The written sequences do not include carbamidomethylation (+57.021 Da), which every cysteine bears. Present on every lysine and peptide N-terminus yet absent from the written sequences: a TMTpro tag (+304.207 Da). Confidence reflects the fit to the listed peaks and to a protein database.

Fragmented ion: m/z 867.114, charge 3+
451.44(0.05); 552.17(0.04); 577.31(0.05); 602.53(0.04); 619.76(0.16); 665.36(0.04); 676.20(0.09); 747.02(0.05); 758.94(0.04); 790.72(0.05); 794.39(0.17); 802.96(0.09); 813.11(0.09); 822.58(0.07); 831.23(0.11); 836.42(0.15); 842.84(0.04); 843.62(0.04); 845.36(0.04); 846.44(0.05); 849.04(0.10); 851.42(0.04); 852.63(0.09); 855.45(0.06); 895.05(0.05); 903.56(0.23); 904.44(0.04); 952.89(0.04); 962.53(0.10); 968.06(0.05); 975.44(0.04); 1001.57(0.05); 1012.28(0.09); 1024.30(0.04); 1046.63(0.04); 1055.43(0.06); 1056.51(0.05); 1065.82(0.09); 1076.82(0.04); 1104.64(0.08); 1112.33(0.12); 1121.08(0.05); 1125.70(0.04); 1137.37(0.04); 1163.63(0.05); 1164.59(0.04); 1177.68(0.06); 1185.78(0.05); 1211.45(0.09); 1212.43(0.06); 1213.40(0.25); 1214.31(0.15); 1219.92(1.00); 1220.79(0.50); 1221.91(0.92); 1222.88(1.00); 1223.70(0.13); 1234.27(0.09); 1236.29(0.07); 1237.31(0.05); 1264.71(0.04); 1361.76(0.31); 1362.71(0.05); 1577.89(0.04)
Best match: SCLENSSRPTSTIWVSMLAR [confident, 99%]
Elemental formula: C104[13C]7H184N30[15N]2O35S2
Theoretical neutral mass: 2598.3219 Da
Matched intensity: 30%
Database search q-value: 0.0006
From protein: DNA-directed RNA polymerase II subunit RPB2 (POLR2B, P30876)
Residues: 223-242
Protein's organism: Homo sapiens
Peaks accounted for: 552.17: b2 | 577.31: y5 | 619.76: b8++ | 665.36: b3 | 676.20: y6 | 794.39: b4 | 802.96: y14++ | 813.11: b12++ | 845.36: y7-NH3 | 846.44: y15++ | 903.56: y16++ | 962.53: b14++ | 968.06: y17++ | 975.44: y8 | 1012.28: b15++ | 1055.43: b16++ | 1104.64: y19++ | 1112.33: b17-H2O++ | 1121.08: b17++ | 1163.63: y10 | 1164.59: y10 isotope | 1177.68: b18++ | 1213.40: b19++ | 1264.71: y11 | 1361.76: y12 | 1362.71: y12 isotope

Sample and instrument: Species sampled: Homo sapiens. The sample: strain: HEK293T; material: cell lysate, soluble fraction after heating; treatment: thermal gradient 42-62 °C (PISA); fraction: 2. Proteins were cut into peptides with trypsin. The instrument was Orbitrap Eclipse, and the fragmentation method was CID. Expect fragment mass errors of up to 0.5 m/z.